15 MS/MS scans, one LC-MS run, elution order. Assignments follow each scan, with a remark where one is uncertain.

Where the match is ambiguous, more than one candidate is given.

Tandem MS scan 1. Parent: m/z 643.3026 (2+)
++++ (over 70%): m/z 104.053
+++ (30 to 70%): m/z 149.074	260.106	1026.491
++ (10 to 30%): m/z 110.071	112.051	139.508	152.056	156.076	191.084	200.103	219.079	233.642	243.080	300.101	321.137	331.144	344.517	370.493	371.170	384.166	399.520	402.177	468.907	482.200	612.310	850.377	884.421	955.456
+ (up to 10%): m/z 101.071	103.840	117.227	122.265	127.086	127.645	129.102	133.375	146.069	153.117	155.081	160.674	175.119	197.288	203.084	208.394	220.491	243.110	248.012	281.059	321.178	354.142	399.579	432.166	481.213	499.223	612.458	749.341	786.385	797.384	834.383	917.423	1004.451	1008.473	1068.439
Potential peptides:
1) MQAASGQLQQSH	99%
Modified residues: none | Elemental formula: C51H84N18O19S | Share of listed intensity explained: 49% | Backbone bonds with an ion: 9 of 11 | Order taken from the database: M1-Q2, G6-Q7
Fragment assignments: 104.053 -> imm(M), 1026.491 -> y10, 260.106 -> b2, 884.421 -> y8, 156.076 -> y1, 955.456 -> y9, 110.071 -> imm(H), 384.166 -> b4-H2O, 331.144 -> b3, 402.177 -> b4, 243.080 -> b2-NH3, 612.310 -> y5, 371.170 -> y3, 482.200 -> y4-NH3, 200.103 -> int(QA), 499.223 -> y4, 243.110 -> y2, 481.213 -> y4-H2O, 797.384 -> y7, 101.071 -> imm(Q), 354.142 -> y3-NH3, 1008.473 -> y10-H2O

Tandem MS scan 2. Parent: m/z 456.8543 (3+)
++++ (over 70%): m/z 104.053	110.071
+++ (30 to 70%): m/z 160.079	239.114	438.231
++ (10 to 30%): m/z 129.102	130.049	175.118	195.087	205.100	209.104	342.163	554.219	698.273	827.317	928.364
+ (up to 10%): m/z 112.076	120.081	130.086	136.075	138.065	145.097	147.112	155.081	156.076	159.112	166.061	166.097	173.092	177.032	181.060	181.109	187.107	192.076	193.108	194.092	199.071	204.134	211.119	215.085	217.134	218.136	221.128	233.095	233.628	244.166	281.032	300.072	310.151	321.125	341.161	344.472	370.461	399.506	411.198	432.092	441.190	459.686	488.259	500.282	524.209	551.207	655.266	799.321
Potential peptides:
1) MTAHTPC[+305.0682]FR	35%
Fragment assignments: 110.071 -> imm(H), 104.053 -> imm(M), 827.317 -> y4, 928.364 -> y5, 205.100 -> a2, 175.118 -> y1, 120.081 -> imm(F), 411.198 -> int(TAHT), 524.209 -> y6-H2O++, 215.085 -> b2-H2O, 310.151 -> int(TAH), 233.095 -> b2, 441.190 -> b4

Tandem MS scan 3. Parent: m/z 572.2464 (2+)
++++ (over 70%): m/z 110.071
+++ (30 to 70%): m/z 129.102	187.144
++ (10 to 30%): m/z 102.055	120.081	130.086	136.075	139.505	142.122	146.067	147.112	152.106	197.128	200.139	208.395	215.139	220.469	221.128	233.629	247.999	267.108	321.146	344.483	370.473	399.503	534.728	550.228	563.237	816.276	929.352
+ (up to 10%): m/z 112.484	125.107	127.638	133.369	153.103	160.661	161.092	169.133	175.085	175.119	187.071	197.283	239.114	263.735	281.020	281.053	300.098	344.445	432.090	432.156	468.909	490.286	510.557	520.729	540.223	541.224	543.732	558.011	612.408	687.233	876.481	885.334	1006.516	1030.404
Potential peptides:
1) LTIESATQGEG plus a calcium ion in place of two protons (+37.947 Da), site not determined	40%
Fragment assignments: 187.144 -> a2, 215.139 -> b2, 929.352 -> y9, 563.237 -> precursor-H2O++, 816.276 -> y8, 197.128 -> b2-H2O, 102.055 -> imm(E), 1030.404 -> y10, 687.233 -> y7

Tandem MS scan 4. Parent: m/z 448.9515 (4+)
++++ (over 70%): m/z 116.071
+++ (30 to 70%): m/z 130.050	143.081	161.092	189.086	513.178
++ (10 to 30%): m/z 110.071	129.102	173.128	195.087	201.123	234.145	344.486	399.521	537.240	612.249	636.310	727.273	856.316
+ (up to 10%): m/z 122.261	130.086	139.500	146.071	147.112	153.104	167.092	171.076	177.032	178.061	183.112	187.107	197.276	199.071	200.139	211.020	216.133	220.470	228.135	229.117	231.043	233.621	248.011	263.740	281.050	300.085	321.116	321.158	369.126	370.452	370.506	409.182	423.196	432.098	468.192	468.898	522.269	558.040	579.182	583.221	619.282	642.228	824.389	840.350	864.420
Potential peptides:
1) STVGHDLNLDVC[+305.0682]SK	40%
Fragment assignments: 161.092 -> a2, 189.086 -> b2, 110.071 -> imm(H), 234.145 -> y2, 129.102 -> y1-H2O, 856.316 -> y5, 147.112 -> y1, 409.182 -> int(VGHD), 171.076 -> b2-H2O, 642.228 -> y3, 824.389 -> b8, 130.086 -> y1-NH3, 423.196 -> int(GHDL), 216.133 -> y2-H2O

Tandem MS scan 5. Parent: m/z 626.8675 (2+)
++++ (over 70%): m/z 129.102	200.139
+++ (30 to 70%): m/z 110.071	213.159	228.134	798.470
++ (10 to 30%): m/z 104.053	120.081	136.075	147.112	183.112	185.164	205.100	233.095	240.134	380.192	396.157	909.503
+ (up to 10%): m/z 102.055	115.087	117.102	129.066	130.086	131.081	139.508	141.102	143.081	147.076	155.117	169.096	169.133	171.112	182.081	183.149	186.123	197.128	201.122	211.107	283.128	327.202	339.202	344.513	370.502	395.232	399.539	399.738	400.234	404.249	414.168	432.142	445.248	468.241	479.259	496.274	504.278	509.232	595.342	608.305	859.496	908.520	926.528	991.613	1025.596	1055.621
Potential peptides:
1) NIVQPPTVTVGK	85%
Modified residues: none | Elemental formula: C56H97N15O17 | Share of listed intensity explained: 48% | Backbone bonds with an ion: 5 of 11 | Order taken from the database: N1-I2, P5-V8, T9-G11
Fragment assignments: 200.139 -> a2, 129.102 -> y1-H2O, 228.134 -> b2, 798.470 -> y8, 909.503 -> y9-NH3, 147.112 -> y1, 1025.596 -> y10, 130.086 -> y1-NH3, 399.738 -> y8++, 404.249 -> y4, 327.202 -> b3, 211.107 -> b2-NH3, 595.342 -> int(PPTVTV), 908.520 -> y9-H2O, 186.123 -> y2-H2O, 926.528 -> y9, 496.274 -> int(PPTVT)

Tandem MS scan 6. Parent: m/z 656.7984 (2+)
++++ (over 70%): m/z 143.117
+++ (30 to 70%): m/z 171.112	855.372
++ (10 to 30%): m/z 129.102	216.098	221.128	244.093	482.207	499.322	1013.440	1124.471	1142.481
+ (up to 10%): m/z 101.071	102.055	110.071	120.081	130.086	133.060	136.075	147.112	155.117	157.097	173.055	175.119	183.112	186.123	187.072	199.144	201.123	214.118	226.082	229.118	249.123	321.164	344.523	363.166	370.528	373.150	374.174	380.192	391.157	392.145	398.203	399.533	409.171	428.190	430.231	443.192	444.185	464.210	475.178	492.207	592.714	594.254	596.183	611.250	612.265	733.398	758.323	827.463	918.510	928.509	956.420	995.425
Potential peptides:
1) AVEGTPFEC[+119.0041]LK	90%
Modified residues: cysteinylation on C9 | Elemental formula: C56H89N13O19S2 | Share of listed intensity explained: 58% | Backbone bonds with an ion: 8 of 10 | Order taken from the database: A1-V2, C9-L10
Fragment assignments: 143.117 -> a2, 171.112 -> b2, 855.372 -> y6, 1142.481 -> y9, 1013.440 -> y8, 129.102 -> y1-H2O, 1124.471 -> y9-H2O, 482.207 -> y3, 147.112 -> y1, 428.190 -> y6++, 120.081 -> imm(F), 611.250 -> y4, 102.055 -> imm(E), 201.123 -> int(VE-CO), 596.183 -> int(PFEC[+119.0041]), 956.420 -> y7, 995.425 -> y8-H2O, 130.086 -> y1-NH3, 187.072 -> int(EG), 758.323 -> y5, 229.118 -> int(VE)

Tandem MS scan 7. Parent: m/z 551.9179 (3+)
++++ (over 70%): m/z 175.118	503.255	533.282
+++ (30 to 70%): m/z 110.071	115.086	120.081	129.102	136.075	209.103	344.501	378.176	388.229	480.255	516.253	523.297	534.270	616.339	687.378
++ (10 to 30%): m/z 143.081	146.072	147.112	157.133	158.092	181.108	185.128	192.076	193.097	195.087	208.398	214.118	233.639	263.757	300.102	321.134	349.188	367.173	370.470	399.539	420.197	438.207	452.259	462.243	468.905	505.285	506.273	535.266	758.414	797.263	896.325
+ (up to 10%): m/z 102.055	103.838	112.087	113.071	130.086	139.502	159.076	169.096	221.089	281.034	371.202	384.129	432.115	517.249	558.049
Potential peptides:
1) AAISQASDVAALDNVR plus an iron(III) ion in place of three protons (+52.911 Da), site not determined	90%
Fragment assignments: 175.118 -> y1, 503.255 -> y4, 616.339 -> y5, 388.229 -> y3, 687.378 -> y6, 115.086 -> a2, 158.092 -> y1-NH3, 143.081 -> b2, 758.414 -> y7, 797.263 -> b8, 896.325 -> b9, 112.087 -> imm(R-NH3), 371.202 -> y3-NH3

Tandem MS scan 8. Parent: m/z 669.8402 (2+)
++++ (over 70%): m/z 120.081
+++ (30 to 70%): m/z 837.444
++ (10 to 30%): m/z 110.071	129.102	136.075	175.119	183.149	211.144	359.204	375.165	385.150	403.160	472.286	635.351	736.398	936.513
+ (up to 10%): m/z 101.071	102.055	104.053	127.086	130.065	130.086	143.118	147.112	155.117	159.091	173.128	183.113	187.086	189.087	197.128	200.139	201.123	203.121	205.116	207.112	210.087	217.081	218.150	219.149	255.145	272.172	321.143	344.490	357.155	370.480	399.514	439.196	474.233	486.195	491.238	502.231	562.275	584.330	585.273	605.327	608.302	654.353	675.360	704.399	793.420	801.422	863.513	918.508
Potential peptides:
1) N[-17.0265]GTFVTTYLSPR	70%
Fragment assignments: 120.081 -> imm(F), 837.444 -> y7, 403.160 -> b4, 385.150 -> b4-H2O, 936.513 -> y8, 359.204 -> y3, 635.351 -> y5, 136.075 -> imm(Y), 472.286 -> y4, 175.119 -> y1, 736.398 -> y6, 375.165 -> a4, 201.123 -> int(VT), 183.113 -> int(VT-H2O), 173.128 -> int(VT-CO), 272.172 -> y2, 474.233 -> a5, 502.231 -> b5, 255.145 -> y2-NH3, 585.273 -> b6-H2O, 918.508 -> y8-H2O

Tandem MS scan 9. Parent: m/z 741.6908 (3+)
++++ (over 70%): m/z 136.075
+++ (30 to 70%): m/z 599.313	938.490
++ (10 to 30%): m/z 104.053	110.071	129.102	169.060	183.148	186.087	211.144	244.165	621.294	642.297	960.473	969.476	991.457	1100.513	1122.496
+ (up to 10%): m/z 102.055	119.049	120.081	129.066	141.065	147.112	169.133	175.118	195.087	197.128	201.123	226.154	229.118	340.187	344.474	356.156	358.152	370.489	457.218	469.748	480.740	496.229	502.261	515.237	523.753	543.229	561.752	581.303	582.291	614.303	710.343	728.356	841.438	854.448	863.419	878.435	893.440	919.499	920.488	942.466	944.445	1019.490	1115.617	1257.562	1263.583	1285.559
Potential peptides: no reliable match

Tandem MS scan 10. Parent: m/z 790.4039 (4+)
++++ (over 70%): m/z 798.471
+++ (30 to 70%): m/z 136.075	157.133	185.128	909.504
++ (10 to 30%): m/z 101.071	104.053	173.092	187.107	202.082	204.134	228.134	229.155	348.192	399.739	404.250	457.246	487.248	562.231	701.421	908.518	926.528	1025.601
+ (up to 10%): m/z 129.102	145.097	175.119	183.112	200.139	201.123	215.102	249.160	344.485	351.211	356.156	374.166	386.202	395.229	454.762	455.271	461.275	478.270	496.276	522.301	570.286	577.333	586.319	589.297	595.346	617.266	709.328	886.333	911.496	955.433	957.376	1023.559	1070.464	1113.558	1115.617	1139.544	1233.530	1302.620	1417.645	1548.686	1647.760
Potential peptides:
1) AIYIANHQNNYDMVTASNIVQPPTVTVGK	99%
Modified residues: none | Elemental formula: C139H220N38O44S | Share of listed intensity explained: 77% | Backbone bonds with an ion: 14 of 28 | Order taken from the database: A1-I2, A5-N10, T15-I19, P23-V25, T26-V27, G28-K29
Fragment assignments: 798.471 -> y8, 157.133 -> a2, 136.075 -> imm(Y), 909.504 -> y9-NH3, 185.128 -> b2, 399.739 -> y8++, 1025.601 -> y10, 187.107 -> y2-NH3, 926.528 -> y9, 404.250 -> y4, 348.192 -> b3, 908.518 -> y9-H2O, 204.134 -> y2, 228.134 -> int(NI), 173.092 -> int(TA), 701.421 -> y7, 104.053 -> imm(M), 101.071 -> imm(Q), 202.082 -> int(SN), 595.346 -> int(PPTVTV), 1417.645 -> b12, 709.328 -> b12++, 454.762 -> y9-H2O++, 374.166 -> int(TASN), 395.229 -> int(PPTV), 200.139 -> int(NI-CO), 496.276 -> int(PPTVT), 1548.686 -> b13, 570.286 -> b10++, 461.275 -> b4, 129.102 -> y1-H2O, 145.097 -> int(TA-CO), 201.123 -> int(VT), 386.202 -> int(ASNI), 351.211 -> y7++, 1302.620 -> b11, 1647.760 -> b14, 183.112 -> int(VT-H2O)

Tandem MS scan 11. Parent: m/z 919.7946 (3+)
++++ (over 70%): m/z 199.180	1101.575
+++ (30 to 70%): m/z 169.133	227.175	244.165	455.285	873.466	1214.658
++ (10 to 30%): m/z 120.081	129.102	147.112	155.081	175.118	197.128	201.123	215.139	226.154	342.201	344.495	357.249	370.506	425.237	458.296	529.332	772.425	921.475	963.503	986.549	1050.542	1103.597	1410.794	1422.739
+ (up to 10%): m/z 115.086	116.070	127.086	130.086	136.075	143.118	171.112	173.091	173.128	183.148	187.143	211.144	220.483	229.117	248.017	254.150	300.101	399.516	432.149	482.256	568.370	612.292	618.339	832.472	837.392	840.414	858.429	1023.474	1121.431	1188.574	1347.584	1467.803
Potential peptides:
1) LLIDIC[+305.0682]GGEAGPVIDITNEATLPK	80%
Fragment assignments: 199.180 -> a2, 1101.575 -> y10, 227.175 -> b2, 873.466 -> y8, 244.165 -> y2, 169.133 -> int(PV-CO), 1214.658 -> y11, 455.285 -> b4, 197.128 -> int(PV), 986.549 -> y9, 129.102 -> y1-H2O, 425.237 -> int(PVID), 147.112 -> y1, 226.154 -> y2-H2O, 201.123 -> int(ID-CO), 155.081 -> int(GP), 357.249 -> y3, 529.332 -> y5, 458.296 -> y4, 772.425 -> y7, 342.201 -> int(LID), 215.139 -> int(IT), 568.370 -> b5, 1347.584 -> b11, 183.148 -> int(LP-CO), 187.143 -> int(IT-CO), 229.117 -> int(ID), 254.150 -> int(GPV), 130.086 -> y1-NH3, 211.144 -> int(LP), 1467.803 -> y14, 127.086 -> int(GP-CO), 173.091 -> int(AT)

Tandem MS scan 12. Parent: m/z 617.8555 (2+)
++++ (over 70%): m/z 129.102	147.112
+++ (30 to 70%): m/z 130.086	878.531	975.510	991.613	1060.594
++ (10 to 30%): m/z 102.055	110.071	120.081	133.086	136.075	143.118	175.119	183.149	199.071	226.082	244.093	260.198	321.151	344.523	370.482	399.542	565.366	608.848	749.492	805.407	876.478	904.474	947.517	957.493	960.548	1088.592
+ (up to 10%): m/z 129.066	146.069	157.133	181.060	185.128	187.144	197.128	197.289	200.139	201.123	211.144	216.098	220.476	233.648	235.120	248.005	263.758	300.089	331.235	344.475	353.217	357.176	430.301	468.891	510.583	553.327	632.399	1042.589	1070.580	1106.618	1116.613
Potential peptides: unassigned

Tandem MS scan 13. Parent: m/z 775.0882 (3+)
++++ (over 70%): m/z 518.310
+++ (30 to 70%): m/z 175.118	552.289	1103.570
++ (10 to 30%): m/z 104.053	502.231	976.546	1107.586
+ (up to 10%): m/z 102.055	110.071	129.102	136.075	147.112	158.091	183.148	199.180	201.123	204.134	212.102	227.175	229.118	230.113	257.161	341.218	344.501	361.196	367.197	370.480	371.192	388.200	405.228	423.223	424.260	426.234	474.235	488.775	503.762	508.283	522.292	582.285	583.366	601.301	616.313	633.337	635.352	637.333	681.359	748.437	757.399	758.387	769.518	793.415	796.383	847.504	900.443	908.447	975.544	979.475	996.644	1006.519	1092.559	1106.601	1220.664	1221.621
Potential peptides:
1) LHN[+0.9840]GLVIVEMLPPIDVSQYGK	90%
Modified residues: deamidation on N3 | Elemental formula: C106H171N25O31S | Share of listed intensity explained: 42% | Backbone bonds with an ion: 14 of 20 | Order taken from the database: L1-G4, L5-V6, P13-I14, S17-Q18
Fragment assignments: 1103.570 -> y10, 552.289 -> y10++, 976.546 -> b9, 104.053 -> imm(M), 1107.586 -> b10, 1006.519 -> y9, 748.437 -> b7, 136.075 -> imm(Y), 635.352 -> b6, 488.775 -> b9++, 423.223 -> int(PPID), 847.504 -> b8, 424.260 -> b8++, 102.055 -> imm(E), 503.762 -> y9++, 1220.664 -> b11, 582.285 -> y5, 204.134 -> y2, 110.071 -> imm(H), 147.112 -> y1, 212.102 -> b4++, 129.102 -> y1-H2O, 796.383 -> y7, 522.292 -> int(PPIDV), 681.359 -> y6, 367.197 -> y3

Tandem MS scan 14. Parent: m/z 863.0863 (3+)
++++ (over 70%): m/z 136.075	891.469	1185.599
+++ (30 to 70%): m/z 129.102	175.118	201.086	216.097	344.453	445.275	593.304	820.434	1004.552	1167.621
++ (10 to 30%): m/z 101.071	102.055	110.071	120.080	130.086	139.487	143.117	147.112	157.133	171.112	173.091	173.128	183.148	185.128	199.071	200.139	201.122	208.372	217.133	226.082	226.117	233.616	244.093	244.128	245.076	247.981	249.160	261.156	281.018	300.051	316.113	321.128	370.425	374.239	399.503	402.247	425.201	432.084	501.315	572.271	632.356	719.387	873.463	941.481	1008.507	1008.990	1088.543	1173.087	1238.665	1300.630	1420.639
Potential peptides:
1) NESQLALDGGDNLAYIATSMVNLR plus a sodium ion in place of a proton (+21.982 Da), site not determined	90%
Fragment assignments: 891.469 -> y8, 136.075 -> imm(Y), 820.434 -> y7, 175.118 -> y1, 1004.552 -> y9, 1167.621 -> y10, 216.097 -> a2, 244.093 -> b2, 102.055 -> imm(E), 501.315 -> y4, 719.387 -> y6, 632.356 -> y5, 402.247 -> y3, 572.271 -> b5, 101.071 -> imm(Q), 1238.665 -> y11, 1420.639 -> b14, 1008.507 -> y19++, 226.082 -> b2-H2O, 873.463 -> y8-H2O

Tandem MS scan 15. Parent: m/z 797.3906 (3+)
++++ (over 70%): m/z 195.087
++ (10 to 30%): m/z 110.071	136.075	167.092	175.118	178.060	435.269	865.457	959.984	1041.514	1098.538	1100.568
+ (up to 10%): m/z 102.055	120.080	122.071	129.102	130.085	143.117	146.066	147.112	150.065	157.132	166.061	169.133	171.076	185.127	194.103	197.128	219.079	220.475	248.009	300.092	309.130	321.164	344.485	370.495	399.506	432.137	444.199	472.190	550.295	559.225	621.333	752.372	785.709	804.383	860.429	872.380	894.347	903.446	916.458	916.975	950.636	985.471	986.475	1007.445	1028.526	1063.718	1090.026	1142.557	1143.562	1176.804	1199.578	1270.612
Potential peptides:
1) GHNYSLEALLAGNYLMADLFR, carrying a sodium ion in place of a proton (+21.982 Da) at an undetermined site	90%
Fragment assignments: 195.087 -> b2, 435.269 -> y3, 1098.538 -> y19++, 167.092 -> a2, 175.118 -> y1, 865.457 -> y7, 136.075 -> imm(Y), 110.071 -> imm(H), 1041.514 -> y18++, 959.984 -> y17++, 621.333 -> y5, 752.372 -> y6, 120.080 -> imm(F), 1199.578 -> y10, 550.295 -> y4, 1028.526 -> y8, 185.127 -> int(AL), 472.190 -> b4, 309.130 -> b3, 157.132 -> int(AL-CO), 1270.612 -> y11, 1090.026 -> y19-NH3++, 1007.445 -> b9, 444.199 -> a4, 1143.562 -> y9 isotope, 1142.557 -> y9, 916.458 -> y16++, 146.066 -> b3-H2O++, 559.225 -> b5

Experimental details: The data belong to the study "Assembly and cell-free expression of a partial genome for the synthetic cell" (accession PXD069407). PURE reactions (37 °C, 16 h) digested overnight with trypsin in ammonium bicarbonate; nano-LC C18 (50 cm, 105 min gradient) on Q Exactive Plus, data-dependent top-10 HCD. Experimental condition: material: cell-free expression reaction (PURE system); time: 16 h at 37 °C; extract: tryptic digest. The protease here was trypsin.